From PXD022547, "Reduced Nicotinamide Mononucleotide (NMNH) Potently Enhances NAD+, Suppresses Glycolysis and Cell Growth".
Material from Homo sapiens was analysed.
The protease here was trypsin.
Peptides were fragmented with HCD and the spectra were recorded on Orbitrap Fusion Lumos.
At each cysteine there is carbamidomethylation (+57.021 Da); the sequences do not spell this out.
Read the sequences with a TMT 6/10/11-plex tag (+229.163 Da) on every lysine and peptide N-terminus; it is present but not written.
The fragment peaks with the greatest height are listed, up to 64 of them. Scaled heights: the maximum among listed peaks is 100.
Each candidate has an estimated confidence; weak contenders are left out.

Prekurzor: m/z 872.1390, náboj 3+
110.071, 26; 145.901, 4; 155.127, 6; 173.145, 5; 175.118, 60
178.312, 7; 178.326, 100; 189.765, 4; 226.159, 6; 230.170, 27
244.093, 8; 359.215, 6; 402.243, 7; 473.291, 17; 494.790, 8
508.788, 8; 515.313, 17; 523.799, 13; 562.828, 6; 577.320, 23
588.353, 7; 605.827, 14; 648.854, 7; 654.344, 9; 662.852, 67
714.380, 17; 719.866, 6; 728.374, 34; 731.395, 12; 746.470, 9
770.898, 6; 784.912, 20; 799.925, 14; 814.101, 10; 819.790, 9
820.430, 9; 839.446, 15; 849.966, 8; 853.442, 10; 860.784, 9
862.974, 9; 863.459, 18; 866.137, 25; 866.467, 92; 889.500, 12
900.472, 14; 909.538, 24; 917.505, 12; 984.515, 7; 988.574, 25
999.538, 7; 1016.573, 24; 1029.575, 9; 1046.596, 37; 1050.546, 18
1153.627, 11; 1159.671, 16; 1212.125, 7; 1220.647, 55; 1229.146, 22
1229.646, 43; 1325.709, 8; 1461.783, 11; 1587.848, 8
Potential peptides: {"ERPAYAVHGNMLHYVKDR": "99%"}
PTMs: only the fixed ones
Elemental formula: C111[13C]8H186N32[15N]2O30S
Mass error: -2.0 ppm
Explained intensity: 68%
Bonds covered: 13 of 17
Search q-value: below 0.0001
Residues whose order the peaks leave open: P3-A6, K16-D17
Annotated peaks: 866.467 precursor-NH3^3, 662.852 b10^2, 175.118 y1, 1220.647 b17^2, 1046.596 y6, 728.374 b11^2, 230.170 tag ion, 110.071 immonium H, 866.137 precursor-H2O^3, 988.574 a7, 909.538 y5, 1016.573 b7, 577.320 b8^2, 784.912 b12^2, 1050.546 y16^2, 473.291 int KD, 515.313 b2, 1159.671 y7, 605.827 b9^2, 799.925 y11^2, 900.472 b6-NH3, 523.799 y6^2, 731.395 y10^2, 917.505 b6, 1461.783 y10, 1153.627 b8, 853.442 b13^2, 654.344 b10-NH3^2, 1029.575 y6-NH3, 746.470 y4, 508.788 b7^2, 999.538 b7-NH3, 1212.125 b17-NH3^2, 984.515 b15^2, 719.866 b11-NH3^2, 359.215 b1